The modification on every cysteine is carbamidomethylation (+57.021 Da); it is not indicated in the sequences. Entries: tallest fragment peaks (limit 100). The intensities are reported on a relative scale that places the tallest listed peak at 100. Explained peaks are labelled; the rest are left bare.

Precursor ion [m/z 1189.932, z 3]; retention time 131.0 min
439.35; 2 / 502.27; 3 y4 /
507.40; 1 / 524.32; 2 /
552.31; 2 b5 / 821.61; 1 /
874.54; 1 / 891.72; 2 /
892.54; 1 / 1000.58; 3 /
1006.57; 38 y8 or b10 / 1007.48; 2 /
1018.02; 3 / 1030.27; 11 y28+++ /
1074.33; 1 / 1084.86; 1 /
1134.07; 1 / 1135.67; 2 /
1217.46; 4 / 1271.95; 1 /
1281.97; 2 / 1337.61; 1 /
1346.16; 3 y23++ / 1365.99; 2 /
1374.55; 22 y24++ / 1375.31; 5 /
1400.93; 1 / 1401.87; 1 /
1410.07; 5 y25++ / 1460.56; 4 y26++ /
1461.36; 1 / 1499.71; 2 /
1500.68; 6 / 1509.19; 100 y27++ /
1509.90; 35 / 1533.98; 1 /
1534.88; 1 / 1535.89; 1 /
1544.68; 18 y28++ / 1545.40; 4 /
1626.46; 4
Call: LGFYAPTAGQEASQLASQYALEK(+8)EDYILPGYR(+10) (high, 99%)
Mods: a heavy SILAC label on K23 and a heavy SILAC label on R32
Formula: C150[13C]12H241N33[15N]6O51
Matched intensity: 68%
Cleavages seen: 7 of 31
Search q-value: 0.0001
From protein: Pyruvate dehydrogenase E1 component subunit alpha (pdhA, P60089)
Residues: 74-105
Organism: Staphylococcus aureus
Precursor neutral mass: 3566.774 Da
Residues the ladder does not order: L1-Y4, Q10-L28, P29-R32

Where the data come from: The sample analysed here came from Staphylococcus aureus subsp. aureus str. Newman. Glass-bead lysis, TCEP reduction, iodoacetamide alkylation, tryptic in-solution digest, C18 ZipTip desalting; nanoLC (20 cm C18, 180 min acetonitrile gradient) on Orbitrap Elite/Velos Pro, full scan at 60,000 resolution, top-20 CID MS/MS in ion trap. Digestion enzyme: trypsin. Note that fragmentation was by CID. MS2 resolution: low (0.5 m/z tolerance).